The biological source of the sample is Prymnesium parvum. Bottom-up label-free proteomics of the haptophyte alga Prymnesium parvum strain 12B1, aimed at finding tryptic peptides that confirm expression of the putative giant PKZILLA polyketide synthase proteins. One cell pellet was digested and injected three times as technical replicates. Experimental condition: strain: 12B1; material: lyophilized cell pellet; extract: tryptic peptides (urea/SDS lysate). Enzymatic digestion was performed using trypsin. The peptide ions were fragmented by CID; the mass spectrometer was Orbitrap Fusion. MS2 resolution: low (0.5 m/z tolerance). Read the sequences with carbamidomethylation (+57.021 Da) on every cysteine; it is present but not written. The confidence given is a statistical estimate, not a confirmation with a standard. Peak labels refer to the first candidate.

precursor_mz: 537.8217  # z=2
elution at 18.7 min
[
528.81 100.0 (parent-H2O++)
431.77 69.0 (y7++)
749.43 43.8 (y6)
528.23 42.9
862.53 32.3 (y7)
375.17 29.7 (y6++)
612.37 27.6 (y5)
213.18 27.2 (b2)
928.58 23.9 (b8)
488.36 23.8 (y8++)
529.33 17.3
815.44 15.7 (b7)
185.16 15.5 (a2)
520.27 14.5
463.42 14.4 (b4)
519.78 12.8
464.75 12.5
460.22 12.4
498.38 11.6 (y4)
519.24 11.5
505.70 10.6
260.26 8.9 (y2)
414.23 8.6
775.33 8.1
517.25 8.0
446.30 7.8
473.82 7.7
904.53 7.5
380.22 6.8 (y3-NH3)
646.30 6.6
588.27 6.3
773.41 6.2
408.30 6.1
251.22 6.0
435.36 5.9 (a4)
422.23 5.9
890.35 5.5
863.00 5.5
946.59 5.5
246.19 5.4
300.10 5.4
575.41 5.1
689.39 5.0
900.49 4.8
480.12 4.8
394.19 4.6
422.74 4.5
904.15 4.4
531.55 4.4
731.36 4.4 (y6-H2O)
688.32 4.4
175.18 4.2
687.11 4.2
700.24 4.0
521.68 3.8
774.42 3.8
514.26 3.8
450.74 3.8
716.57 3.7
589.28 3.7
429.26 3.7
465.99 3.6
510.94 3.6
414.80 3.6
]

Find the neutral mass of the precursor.
Using (m/z − 1.00728) × 2, the mass is 1073.629 Da.

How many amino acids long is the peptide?
9 residues long.

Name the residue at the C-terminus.
Lysine, K.

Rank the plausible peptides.
VLLHNTHLK
Probability: 99%

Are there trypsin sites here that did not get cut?
There are none.